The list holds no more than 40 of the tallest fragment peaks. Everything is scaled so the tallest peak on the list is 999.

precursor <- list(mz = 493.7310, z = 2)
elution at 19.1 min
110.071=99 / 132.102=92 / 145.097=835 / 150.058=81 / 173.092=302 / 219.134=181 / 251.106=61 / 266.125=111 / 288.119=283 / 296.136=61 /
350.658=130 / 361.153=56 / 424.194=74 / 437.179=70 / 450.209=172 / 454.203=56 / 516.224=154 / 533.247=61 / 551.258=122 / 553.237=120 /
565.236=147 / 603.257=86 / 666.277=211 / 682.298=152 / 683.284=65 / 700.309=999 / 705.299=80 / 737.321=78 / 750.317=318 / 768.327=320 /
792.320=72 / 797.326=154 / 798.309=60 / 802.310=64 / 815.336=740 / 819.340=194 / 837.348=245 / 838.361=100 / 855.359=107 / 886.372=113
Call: SAHQENTSL (99%)
Precursor mass error: +1.0 ppm
Explained intensity: 22%
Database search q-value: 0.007
From protein: Transcription factor Ovo-like 2 (OVOL2, Q9BRP0)
Protein positions: 260-268
Taxon: Homo sapiens
Residues the ladder does not order: S1-H3, N6-T7
Explained peaks: {"Imm-H": 110.071, "y1": 132.102, "y2": 219.134, "b3": 296.136, "b4": 424.194, "b5": 553.237, "b7-H2O": 750.317, "b7": 768.327, "b8-H2O": 837.348, "b8": 855.359}
Probable second peptide in the scan: TADPSHQTM/2 at m/z 494.21, with y1 150.058, b2 173.092, y2 251.106, b3 288.119, y4 516.224, y5 603.257, y6 700.309, b7 737.321, y7 815.336, y8 886.372

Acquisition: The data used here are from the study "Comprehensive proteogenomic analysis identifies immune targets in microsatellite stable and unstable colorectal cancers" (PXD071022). Sampled organism(s): Homo sapiens. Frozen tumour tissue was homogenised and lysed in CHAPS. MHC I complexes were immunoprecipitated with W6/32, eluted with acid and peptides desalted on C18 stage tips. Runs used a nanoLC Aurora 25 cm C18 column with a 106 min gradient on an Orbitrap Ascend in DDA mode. Sample conditions: material: primary tumor tissue (large intestine); clinical group: colorectal adenocarcinoma; extract: HLA class I peptides (W6/32 immunoprecipitation). The peptides were measured without protease digestion. Spectra from Orbitrap Ascend.